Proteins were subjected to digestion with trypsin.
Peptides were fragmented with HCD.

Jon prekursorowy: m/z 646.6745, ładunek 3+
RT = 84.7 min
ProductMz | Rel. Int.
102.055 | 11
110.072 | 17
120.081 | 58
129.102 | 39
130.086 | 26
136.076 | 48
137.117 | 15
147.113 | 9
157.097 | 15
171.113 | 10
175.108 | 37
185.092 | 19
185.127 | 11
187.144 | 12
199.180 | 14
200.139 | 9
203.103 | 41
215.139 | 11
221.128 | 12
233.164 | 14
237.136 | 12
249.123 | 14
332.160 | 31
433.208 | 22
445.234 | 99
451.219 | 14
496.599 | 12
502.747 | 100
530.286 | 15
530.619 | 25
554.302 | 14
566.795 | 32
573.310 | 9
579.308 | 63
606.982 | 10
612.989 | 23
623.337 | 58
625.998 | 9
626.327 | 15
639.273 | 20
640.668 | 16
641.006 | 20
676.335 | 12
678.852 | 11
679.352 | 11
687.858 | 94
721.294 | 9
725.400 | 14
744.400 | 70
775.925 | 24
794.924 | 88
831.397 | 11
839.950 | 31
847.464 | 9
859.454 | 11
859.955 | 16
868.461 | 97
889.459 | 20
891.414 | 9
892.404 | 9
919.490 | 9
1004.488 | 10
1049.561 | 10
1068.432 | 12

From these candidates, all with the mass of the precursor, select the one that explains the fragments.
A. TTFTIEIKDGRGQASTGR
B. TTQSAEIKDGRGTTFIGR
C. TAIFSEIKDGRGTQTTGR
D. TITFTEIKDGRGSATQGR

A. Matching b and y ions: 14 for A, 4 for B, 0 for C and 10 for D.

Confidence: very strong
Assignments: y10++ (502.747); y9++ (445.234); y16++ (868.461); y13++ (687.858); y15++ (794.924); y14++ (744.400); y16+++ (579.308); imm. F (120.081); y12++ (623.337); b2 (203.103); a2 (175.108); y11++ (566.795); b3-H2O (332.160); y15+++ M+1 (530.619); y17+++ (612.989); b4-H2O (433.208); parent-H2O+++ M+1 (641.006); y9 (889.459); b2-H2O (185.092); y16-H2O++ M+1 (859.955); parent-H2O+++ (640.668); y15+++ (530.286); internal TF (249.123); b4 (451.219); internal TF-CO (221.128); internal TI-CO (187.144); y7 (676.335); y13-H2O++ M+1 (679.352); imm. E (102.055); internal TI (215.139); y13-H2O++ (678.852); y16-H2O++ (859.454); b9 (1049.561); y10 (1004.488)